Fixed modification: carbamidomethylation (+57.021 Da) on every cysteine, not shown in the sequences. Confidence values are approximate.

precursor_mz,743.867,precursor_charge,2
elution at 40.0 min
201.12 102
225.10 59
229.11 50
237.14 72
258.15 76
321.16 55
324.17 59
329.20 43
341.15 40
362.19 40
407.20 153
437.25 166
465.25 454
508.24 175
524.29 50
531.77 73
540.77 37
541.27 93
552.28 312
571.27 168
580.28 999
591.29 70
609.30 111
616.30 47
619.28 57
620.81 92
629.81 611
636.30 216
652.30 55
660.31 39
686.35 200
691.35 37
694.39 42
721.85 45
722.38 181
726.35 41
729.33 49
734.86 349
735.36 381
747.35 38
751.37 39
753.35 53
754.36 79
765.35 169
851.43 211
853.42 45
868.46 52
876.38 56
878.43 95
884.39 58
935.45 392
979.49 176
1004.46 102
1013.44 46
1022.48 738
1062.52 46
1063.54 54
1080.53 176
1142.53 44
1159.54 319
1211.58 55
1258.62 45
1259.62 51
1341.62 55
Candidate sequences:
1) DIVHSGLEQTMEK	99%
Theoretical neutral mass: 1485.7133 Da | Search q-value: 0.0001 | Neutral mass: 1485.719 Da
Peaks accounted for: 201.12: a(2) | 225.10: int HS | 237.14: int VH | 258.15: y(2)-18 | 324.17: int VHS | 407.20: y(3) | 437.25: a(4) | 465.25: b(4) | 508.24: y(4) | 524.29: a(5) | 531.77: b(10)-18^2 | 540.77: b(10)^2 | 552.28: b(5) | 571.27: y(10)-18^2 | 580.28: y(10)^2 | 591.29: b(6)-18 | 609.30: b(6) | 619.28: y(5)-17 | 620.81: y(11)-18^2 | 629.81: y(11)^2 | 636.30: y(5) | 686.35: y(12)^2 | 694.39: a(7) | 722.38: b(7) | 734.86: prec-18^2 | 735.36: prec-17^2 | 765.35: y(6) | 851.43: b(8) | 878.43: y(7) | 935.45: y(8) | 979.49: b(9) | 1004.46: y(9)-18 | 1022.48: y(9) | 1062.52: b(10)-18 | 1080.53: b(10) | 1142.53: y(10)-17 | 1159.54: y(10) | 1211.58: b(11) | 1258.62: y(11) | 1259.62: y(11) isotope

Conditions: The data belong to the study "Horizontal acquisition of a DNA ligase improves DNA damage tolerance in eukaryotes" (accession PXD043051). Sample origin: Adineta vaga. Proteins were subjected to digestion with trypsin. Run on timsTOF Pro.